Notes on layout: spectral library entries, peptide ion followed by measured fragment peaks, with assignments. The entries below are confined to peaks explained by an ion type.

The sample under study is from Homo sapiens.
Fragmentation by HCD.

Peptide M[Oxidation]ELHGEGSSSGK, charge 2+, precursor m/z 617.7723
mz:110.071 int:54 = immonium H
mz:129.102 int:54 = y1-H2O
mz:130.086 int:28 = y1-NH3
mz:147.113 int:37 = y1
mz:186.123 int:13 = y2-H2O
mz:187.108 int:6 = y2-NH3
mz:204.134 int:35 = y2
mz:213.086 int:12 = b2-CH4SO
mz:223.155 int:10 = int LH-CO
mz:249.090 int:10 = a2
mz:251.151 int:9 = int LH
mz:259.071 int:7 = b2-H2O
mz:277.084 int:55 = b2
mz:291.166 int:12 = y3
mz:378.197 int:6 = y4
mz:390.166 int:42 = b3
mz:423.192 int:62 = y9²⁺
mz:479.732 int:37 = y10²⁺
mz:499.233 int:12 = a4
mz:522.247 int:30 = y6
mz:527.226 int:9 = b4
mz:535.252 int:7 = y11-H2O²⁺
mz:585.771 int:100 = precursor-CH4SO²⁺
mz:608.759 int:12 = precursor-H2O²⁺
mz:651.288 int:7 = y7
mz:708.315 int:90 = y8
mz:845.372 int:73 = y9
mz:958.448 int:24 = y10
Estimated probability: 99%

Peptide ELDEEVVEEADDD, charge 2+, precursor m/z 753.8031
mz:134.045 int:34 = y1
mz:187.072 int:15 = int AD
mz:201.124 int:15 = int LD-CO
mz:215.140 int:9 = a2
mz:229.119 int:50 = int LD
mz:231.061 int:86 = y2-H2O
mz:241.083 int:18 = int EE-H2O
mz:245.077 int:42 = int DE
mz:249.072 int:100 = y2
mz:259.092 int:51 = int EE
mz:302.099 int:38 = int ADD
mz:312.120 int:18 = int EEA-H2O
mz:330.131 int:16 = int EEA
mz:340.152 int:35 = b3-H2O
mz:346.088 int:22 = y3-H2O
mz:356.111 int:14 = int DEE-H2O
mz:358.161 int:52 = b3
mz:364.098 int:29 = y3
mz:374.121 int:52 = int DEE
mz:417.123 int:25 = y4-H2O
mz:429.196 int:8 = int VEEA
mz:431.144 int:6 = int EADD
mz:435.137 int:37 = y4
mz:457.231 int:21 = int EEVV
mz:469.192 int:28 = b4-H2O
mz:473.187 int:26 = int DEEV
mz:487.205 int:25 = b4
mz:564.180 int:24 = y5
mz:598.235 int:33 = b5-H2O
mz:616.243 int:44 = b5
mz:675.205 int:7 = y6-H2O
mz:687.323 int:9 = a6
mz:693.218 int:11 = y6
mz:697.305 int:23 = b6-H2O
mz:715.314 int:57 = b6
mz:792.292 int:14 = y7
mz:814.382 int:20 = b7
mz:943.427 int:14 = b8
Estimated probability: 99%